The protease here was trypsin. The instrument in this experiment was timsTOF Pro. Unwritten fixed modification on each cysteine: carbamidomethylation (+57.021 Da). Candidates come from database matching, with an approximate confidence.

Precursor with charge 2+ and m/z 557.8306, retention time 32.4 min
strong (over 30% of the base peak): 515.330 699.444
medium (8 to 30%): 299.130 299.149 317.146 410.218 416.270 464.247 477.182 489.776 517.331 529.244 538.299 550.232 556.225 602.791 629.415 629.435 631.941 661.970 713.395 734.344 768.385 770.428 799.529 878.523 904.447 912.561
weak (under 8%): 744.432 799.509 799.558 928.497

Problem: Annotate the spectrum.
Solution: 515.330 = y5; 699.444 = y7 +AL; 912.561 = y9 +NV; 317.146 = b3 +TTN; 299.130 = b3-H2O

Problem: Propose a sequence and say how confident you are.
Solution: TTNVALVGLAR
Estimated confidence: 99%
Other contenders: n/a

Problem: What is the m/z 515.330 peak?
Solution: m/z 515.330, ion y5, the last 5 residues (VGLAR), charge 1+.

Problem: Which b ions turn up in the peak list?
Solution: b3.

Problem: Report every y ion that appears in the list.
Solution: y5, y7 and y9.

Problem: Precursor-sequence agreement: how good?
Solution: The computed m/z is 557.8326; the error is therefore -3.5 ppm.